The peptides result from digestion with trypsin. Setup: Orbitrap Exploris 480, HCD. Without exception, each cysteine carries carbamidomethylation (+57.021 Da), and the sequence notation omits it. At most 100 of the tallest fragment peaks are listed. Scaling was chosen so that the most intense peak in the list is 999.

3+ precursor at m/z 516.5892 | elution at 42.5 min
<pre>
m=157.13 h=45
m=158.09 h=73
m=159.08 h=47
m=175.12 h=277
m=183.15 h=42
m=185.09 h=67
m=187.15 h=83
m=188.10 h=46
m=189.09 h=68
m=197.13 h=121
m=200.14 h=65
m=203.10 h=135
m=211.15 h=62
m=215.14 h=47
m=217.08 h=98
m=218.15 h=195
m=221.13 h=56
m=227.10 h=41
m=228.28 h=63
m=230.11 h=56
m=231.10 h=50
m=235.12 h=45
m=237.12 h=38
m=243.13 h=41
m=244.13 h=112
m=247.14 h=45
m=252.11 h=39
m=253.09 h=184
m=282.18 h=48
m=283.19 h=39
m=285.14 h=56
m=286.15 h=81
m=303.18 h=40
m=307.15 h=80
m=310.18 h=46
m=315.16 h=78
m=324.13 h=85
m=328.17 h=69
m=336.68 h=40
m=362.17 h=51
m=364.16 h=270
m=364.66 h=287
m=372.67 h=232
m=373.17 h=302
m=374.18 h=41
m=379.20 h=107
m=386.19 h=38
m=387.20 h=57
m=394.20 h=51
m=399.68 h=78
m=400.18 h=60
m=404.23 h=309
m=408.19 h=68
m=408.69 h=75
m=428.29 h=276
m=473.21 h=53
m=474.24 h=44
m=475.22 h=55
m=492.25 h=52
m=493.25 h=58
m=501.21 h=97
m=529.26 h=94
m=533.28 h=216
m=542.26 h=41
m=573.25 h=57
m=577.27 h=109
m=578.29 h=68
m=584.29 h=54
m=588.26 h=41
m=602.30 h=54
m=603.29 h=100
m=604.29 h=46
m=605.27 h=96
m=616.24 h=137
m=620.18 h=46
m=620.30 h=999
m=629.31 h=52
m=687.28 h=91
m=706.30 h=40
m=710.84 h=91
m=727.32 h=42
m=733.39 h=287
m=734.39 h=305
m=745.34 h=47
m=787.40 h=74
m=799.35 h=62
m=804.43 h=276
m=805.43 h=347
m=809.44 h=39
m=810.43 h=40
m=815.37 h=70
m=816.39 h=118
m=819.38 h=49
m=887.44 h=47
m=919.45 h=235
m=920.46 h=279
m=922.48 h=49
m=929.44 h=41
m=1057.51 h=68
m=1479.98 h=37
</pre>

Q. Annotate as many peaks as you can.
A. 175.12 y1 +R; 303.18 y2 +Q; 404.23 y3 +T; 533.28 y4 +E; 620.30 y5 +S; 733.39 y6 +I; 804.43 y7 +A; 919.45 y8 +D; 602.30 y10^2 +FH; 244.13 b2 +KN(+0.98); 492.25 b4 +TF; 629.31 b5 +H; 315.16 b5^2; 372.67 b6^2 +D; 815.37 b7 +A; 408.19 b7^2; 158.09 y1-NH3; 286.15 y2-NH3; 387.20 y3-NH3; 787.40 y7-NH3; 394.20 y7-NH3^2; 227.10 b2-NH3; 474.24 b4-H2O; 475.22 b4-NH3; 727.32 b6-NH3; 364.16 b6-NH3^2; 399.68 b7-NH3^2; 324.13 internal HDA; 386.19 internal TFH; 501.21 internal N(+0.98)TFH

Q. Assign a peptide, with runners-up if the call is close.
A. KN(+0.98)TFHDAISETQR (prob. 0.98)

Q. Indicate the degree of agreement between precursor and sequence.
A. +5.3 ppm, based on a calculated m/z of 516.5865.

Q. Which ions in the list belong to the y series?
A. y1, y2, y3, y4, y5, y6, y7, y8 and y10.

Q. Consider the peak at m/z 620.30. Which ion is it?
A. m/z 620.30 = y5; the last 5 residues (SETQR), charge 1+.